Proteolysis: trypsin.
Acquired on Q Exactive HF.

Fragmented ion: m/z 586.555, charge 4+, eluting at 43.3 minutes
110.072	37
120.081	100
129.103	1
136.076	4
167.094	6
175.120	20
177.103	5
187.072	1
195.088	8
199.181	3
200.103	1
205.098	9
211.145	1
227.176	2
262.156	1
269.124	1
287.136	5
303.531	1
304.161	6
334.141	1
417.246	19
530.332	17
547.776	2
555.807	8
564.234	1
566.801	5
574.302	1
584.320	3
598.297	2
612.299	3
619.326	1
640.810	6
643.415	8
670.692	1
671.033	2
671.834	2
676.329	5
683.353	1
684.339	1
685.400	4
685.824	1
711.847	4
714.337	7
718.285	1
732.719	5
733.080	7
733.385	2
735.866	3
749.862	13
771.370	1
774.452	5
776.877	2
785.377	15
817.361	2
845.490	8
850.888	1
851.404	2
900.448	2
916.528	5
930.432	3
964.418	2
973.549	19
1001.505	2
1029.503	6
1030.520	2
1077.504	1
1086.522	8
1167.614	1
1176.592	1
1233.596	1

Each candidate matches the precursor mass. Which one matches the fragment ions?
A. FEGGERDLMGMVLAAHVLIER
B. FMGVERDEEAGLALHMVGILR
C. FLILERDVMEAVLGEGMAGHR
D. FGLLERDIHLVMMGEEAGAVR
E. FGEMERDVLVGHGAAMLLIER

E, namely FGEMERDVLVGHGAAMLLIER. The b and y ion matches total 7 for A, 3 for B, 2 for C, 3 for D and 24 for E.

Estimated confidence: confident
Fragment matches: 110.072 (Imm-H); 120.081 (Imm-F); 167.094 (GH-28 internal); 175.120 (y1); 177.103 (a2); 187.072 (GE internal); 195.088 (GH internal); 199.181 (LL-28 internal); 200.103 (GAA internal); 205.098 (b2); 227.176 (LL internal); 287.136 (y2-17); 304.161 (y2); 334.141 (b3); 417.246 (y3); 530.332 (y4); 555.807 (y10(2+)); 584.320 (y11(2+)); 643.415 (y5); 670.692 (y18(3+)); 685.824 (b12(2+)); 714.337 (b13(2+)); 732.719 (y20(3+)); 749.862 (b14(2+)); 774.452 (y6); 785.377 (b15(2+)); 845.490 (y7); 850.888 (b16(2+)); 916.528 (y8); 964.418 (b8); 973.549 (y9); 1077.504 (b9); 1167.614 (y11); 1233.596 (b11)